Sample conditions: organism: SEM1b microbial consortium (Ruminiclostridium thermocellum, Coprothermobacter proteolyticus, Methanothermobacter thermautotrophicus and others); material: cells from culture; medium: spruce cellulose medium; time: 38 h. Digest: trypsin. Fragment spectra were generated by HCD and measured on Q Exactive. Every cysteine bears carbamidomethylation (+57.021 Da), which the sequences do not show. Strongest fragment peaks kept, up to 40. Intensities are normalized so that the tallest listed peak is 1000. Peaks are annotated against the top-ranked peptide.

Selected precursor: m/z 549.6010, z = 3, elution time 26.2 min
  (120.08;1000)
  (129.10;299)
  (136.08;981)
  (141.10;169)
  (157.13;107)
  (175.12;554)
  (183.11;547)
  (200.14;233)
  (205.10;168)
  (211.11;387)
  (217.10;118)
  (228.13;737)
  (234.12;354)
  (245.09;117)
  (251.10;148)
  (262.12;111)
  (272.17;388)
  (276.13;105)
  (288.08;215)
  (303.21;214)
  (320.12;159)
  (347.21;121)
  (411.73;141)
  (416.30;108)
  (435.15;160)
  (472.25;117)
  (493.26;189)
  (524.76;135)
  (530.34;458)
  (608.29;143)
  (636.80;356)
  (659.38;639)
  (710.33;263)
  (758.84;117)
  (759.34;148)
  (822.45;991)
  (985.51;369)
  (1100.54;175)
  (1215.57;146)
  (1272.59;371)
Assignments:
175.12 → y1
303.21 → y2
416.30 → y3
530.34 → y4
659.38 → y5
822.45 → y6
411.73 → y6++
985.51 → y7
493.26 → y7++
1100.54 → y8
1215.57 → y9
608.29 → y9++
1272.59 → y10
636.80 → y10++
710.33 → y11++
228.13 → b2
758.84 → y12-NH3++
211.11 → b2-NH3
200.14 → a2
347.21 → a3
205.10 → internal FG
234.12 → internal NF-CO
262.12 → internal NF
288.08 → internal GDD
320.12 → internal FGD
435.15 → internal FGDD
120.08 → imm F
136.08 → imm Y
759.34 → y12-NH3++ M+1
Candidate peptides:
1) LNFGDDYYENLKR (confidence 99%)
Intensity explained: 82%
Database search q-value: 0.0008
Protein match: Aminotransferase (Cthe_2793, A3DJ63)
Neutral mass: 1645.781 Da
Peptide ends: one end was not made by the enzyme
Order not fixed by the main ion series: L1-N2